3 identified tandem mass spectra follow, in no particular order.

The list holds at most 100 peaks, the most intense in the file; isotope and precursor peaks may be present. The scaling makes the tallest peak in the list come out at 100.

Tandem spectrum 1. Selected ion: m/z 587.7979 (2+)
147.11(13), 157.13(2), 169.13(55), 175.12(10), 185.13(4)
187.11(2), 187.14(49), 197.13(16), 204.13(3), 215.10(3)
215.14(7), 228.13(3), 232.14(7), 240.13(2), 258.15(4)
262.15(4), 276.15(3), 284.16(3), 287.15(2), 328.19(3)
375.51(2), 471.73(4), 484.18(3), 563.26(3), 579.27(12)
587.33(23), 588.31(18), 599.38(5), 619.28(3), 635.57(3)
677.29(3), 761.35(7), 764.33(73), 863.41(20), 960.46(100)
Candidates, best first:
1) TIPVSNEQMR (confidence 0.99)
Formula: C48H83N15O17S
Order taken from the database: T1-I2, E7-M9
Marked peaks: {"175.12": "y1", "187.11": "int. VS", "187.14": "a2", "197.13": "b2-H2O", "215.14": "b2", "284.16": "int. PVS", "471.73": "y8-H2O^2+", "563.26": "y4", "677.29": "y5", "764.33": "y6", "863.41": "y7", "960.46": "y8"}

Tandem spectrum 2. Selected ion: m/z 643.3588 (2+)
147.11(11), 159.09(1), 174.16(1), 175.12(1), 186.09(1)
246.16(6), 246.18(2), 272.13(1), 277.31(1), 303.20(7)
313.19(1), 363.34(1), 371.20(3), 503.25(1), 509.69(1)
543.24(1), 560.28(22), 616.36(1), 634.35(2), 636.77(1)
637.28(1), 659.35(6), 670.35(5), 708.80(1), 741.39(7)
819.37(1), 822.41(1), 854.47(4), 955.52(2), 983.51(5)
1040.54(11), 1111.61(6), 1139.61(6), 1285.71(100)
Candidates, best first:
1) RDGLVEALEGVK (confidence 0.99)
Formula: C55H96N16O19
Order taken from the database: R1-D2, G3-E6
Marked peaks: {"147.11": "y1", "246.18": "y2", "272.13": "b2", "303.20": "y3", "371.20": "b7^2+", "616.36": "y6", "634.35": "prec-H2O^2+", "670.35": "b6", "741.39": "b7", "854.47": "b8", "955.52": "a9", "983.51": "b9", "1040.54": "b10", "1111.61": "y11-H2O", "1139.61": "b11", "1285.71": "prec"}

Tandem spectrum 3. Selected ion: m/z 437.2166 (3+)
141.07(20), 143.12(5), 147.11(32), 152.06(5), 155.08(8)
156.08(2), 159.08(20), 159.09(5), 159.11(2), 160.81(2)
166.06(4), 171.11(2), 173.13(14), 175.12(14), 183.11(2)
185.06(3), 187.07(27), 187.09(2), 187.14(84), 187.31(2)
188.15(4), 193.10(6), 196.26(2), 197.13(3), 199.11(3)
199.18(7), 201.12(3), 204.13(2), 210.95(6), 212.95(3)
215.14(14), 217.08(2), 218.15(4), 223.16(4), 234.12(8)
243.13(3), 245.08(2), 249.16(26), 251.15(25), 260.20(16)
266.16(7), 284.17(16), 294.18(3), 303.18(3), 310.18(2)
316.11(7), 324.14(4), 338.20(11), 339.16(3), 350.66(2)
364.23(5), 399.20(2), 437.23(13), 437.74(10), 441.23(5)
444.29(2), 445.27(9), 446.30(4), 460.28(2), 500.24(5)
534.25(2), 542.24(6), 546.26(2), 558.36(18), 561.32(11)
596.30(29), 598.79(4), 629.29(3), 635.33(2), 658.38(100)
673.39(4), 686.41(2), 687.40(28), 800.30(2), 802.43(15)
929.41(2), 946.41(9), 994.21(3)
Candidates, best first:
1) ILHWMETDHK (confidence 0.90)
Formula: C59H88N16O16S
Order taken from the database: W4-M5
Marked peaks: {"147.11": "y1", "159.09": "imm W", "199.18": "a2", "266.16": "y2-H2O", "284.17": "y2", "364.23": "b3", "399.20": "y3", "500.24": "y4", "542.24": "y8^2+", "629.29": "y5", "946.41": "y7"}

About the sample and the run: Origin (species): Caenorhabditis elegans. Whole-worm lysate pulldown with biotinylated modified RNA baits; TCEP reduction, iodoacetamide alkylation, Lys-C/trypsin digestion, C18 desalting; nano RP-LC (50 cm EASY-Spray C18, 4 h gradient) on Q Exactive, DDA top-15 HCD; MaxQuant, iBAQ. Proteins were digested with trypsin. Analysis was carried out on Q Exactive. These are deconvoluted peaks, so an ion of higher charge, the precursor included, can appear at its 1+ m/z.